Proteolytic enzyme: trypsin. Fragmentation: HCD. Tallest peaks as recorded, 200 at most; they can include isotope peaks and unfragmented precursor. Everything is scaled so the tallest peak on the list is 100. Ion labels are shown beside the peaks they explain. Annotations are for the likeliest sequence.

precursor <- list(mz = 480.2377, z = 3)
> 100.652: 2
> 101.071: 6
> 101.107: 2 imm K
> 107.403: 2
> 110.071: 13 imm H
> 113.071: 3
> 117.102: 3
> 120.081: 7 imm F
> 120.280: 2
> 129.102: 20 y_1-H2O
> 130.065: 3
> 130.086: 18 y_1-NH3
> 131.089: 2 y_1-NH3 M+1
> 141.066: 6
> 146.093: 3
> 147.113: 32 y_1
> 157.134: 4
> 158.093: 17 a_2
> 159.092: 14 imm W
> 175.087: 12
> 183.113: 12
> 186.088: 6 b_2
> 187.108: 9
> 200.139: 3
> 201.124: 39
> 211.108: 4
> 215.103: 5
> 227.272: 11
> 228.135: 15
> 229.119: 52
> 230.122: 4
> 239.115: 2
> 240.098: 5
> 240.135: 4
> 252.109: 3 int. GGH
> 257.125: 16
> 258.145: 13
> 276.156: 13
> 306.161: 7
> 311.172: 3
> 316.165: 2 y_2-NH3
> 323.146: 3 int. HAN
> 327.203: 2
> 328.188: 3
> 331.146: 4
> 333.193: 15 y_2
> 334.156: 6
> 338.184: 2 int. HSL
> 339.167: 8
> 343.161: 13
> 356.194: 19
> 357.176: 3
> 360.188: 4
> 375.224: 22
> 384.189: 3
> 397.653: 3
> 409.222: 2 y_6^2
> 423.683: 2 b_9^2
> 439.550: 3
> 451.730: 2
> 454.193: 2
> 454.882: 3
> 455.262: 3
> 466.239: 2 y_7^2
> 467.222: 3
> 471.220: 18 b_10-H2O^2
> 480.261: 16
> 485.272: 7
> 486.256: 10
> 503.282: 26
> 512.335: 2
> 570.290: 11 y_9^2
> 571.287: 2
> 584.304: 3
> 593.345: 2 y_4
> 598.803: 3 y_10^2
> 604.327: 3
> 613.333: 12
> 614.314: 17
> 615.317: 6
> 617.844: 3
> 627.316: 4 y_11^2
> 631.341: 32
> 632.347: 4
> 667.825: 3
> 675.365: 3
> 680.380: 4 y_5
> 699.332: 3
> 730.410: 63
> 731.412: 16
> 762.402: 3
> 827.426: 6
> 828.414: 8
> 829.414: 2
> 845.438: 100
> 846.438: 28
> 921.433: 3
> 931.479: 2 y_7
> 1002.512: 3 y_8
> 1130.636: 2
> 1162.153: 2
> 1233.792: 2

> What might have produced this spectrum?
NAGGHANHSLFWK, probability 0.99

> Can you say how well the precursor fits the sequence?
Since the calculated m/z is 480.2373, the error works out to +0.8 ppm.